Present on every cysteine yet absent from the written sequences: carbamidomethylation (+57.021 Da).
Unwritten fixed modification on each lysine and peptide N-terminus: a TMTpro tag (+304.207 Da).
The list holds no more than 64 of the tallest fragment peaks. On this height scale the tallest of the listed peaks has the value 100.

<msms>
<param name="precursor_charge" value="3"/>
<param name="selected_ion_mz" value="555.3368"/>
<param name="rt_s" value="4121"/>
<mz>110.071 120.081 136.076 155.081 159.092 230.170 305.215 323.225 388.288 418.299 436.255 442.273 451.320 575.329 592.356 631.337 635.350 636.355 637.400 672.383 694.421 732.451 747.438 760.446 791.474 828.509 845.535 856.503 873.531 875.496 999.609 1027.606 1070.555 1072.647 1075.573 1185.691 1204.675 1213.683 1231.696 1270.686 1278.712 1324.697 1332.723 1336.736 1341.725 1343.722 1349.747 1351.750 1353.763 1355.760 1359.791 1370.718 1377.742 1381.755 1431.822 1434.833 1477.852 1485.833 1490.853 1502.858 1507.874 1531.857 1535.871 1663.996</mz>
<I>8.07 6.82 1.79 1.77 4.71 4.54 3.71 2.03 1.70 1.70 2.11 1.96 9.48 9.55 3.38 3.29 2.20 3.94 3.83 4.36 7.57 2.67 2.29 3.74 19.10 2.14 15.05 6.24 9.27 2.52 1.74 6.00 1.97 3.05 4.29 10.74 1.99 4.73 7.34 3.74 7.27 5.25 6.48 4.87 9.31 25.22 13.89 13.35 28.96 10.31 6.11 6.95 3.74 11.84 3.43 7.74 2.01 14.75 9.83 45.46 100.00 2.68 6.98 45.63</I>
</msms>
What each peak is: 451.320 = y_1, 637.400 = y_2, 694.421 = y_3, 791.474 = y_4, 1072.647 = y_7, 436.255 = b_1, 592.356 = b_2, 760.446 = b_4, 873.531 = b_5, 1027.606 = b_7, 1213.683 = b_8, 575.329 = b_2-17, 672.383 = b_3-17, 856.503 = b_5-17, 732.451 = a_4, 845.535 = a_5, 999.609 = a_7, 1185.691 = a_8, 1663.996 = prec, 159.092 = imm W, 305.215 = cleaved tag
Putative peptide: MRPALPGWK
Est. probability: 0.99
Calculated monoisotopic mass: 1662.9889 Da | Share of listed intensity explained: 30% | Backbone bonds with an ion: 7 of 8 | Cleavage: one end was not made by the enzyme | Residues whose order the peaks leave open: P3-A4

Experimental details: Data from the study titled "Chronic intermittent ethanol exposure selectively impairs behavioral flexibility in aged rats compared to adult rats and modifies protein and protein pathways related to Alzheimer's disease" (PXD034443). Species sampled: Rattus norvegicus. Sample details: material: hippocampus; time: young adult (8 weeks old at start); tmt mix: ethanol gavage and water gavage rats; fraction: 1. Protease for the digest: trypsin. The mass spectrometer was Q Exactive HF.